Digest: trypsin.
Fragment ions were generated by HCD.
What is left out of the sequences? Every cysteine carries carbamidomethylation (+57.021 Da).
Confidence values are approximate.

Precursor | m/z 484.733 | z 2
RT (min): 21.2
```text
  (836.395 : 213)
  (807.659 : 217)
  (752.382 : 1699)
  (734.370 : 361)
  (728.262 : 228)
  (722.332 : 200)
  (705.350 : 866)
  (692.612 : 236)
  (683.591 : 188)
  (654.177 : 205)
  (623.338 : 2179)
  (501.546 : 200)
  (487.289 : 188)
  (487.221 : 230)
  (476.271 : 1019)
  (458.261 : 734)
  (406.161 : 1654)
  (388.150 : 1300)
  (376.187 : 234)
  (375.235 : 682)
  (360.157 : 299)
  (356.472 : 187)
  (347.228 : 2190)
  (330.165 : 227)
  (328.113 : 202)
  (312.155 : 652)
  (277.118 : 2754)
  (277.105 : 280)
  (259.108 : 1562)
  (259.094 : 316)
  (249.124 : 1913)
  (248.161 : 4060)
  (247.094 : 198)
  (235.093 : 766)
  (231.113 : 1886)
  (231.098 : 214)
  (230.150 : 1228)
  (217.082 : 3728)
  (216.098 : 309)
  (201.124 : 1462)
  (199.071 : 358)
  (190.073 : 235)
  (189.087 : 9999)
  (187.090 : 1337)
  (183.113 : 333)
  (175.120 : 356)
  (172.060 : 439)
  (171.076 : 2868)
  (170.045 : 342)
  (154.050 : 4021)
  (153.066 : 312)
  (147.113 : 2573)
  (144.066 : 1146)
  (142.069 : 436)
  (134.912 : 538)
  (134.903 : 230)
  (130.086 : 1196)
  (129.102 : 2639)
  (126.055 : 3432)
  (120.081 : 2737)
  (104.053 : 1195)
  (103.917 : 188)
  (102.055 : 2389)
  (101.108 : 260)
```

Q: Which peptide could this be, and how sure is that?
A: SEEFEVTK (very strong, 99%)

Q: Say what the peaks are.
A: 101.11 = imm(K), 102.06 = imm(E), 120.08 = imm(F), 129.10 = y1-H2O, 130.09 = y1-NH3, 147.11 = y1, 183.11 = int(VT-H2O), 189.09 = a2, 199.07 = b2-H2O, 201.12 = int(VT), 217.08 = b2, 230.15 = y2-H2O, 231.10 = int(EE-CO), 248.16 = y2, 249.12 = int(EF-CO), 259.09 = int(EE), 259.11 = int(EF-H2O), 277.12 = int(EF), 312.16 = int(EVT-H2O), 328.11 = b3-H2O, 330.17 = int(EVT), 347.23 = y3, 376.19 = int(FEV), 388.15 = int(EEF-H2O), 406.16 = int(EEF), 458.26 = y4-H2O, 476.27 = y4, 623.34 = y5, 734.37 = y6-H2O, 752.38 = y6

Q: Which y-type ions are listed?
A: y1, y2, y3, y4, y5 and y6.

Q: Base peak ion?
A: Identity of m/z 189.087: a2 - the first 2 residues (SE), charge 1+, minus CO.

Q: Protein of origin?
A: Myeloid-derived growth factor (Mydgf, Q9CPT4), residues 131 to 138.